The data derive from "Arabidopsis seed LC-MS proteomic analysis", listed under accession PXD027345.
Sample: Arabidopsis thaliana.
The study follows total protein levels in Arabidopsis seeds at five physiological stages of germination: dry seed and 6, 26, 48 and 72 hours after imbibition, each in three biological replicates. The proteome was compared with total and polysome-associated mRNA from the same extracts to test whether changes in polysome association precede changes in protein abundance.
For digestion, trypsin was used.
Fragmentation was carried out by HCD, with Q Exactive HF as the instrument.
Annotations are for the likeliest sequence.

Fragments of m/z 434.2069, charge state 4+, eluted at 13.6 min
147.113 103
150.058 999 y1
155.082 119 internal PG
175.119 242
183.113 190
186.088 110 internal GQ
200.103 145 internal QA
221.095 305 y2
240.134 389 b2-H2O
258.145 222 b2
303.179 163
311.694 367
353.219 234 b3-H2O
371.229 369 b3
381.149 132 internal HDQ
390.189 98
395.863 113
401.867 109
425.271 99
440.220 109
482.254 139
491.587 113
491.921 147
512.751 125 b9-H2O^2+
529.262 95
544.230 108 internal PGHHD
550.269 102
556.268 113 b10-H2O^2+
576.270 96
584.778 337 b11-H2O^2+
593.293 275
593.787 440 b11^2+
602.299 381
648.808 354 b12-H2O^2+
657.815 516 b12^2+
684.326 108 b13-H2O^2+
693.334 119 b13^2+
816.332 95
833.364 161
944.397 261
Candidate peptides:
#1 EKLPGHHDQSGQAQAM 90%
PTMs: none
Formula: C71H112N24O25S
Calculated monoisotopic mass: 1732.7951 Da
Mass error: +1.9 ppm
Bonds covered: 7 of 15
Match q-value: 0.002
Residues whose order the peaks leave open: E1-K2, P4-G11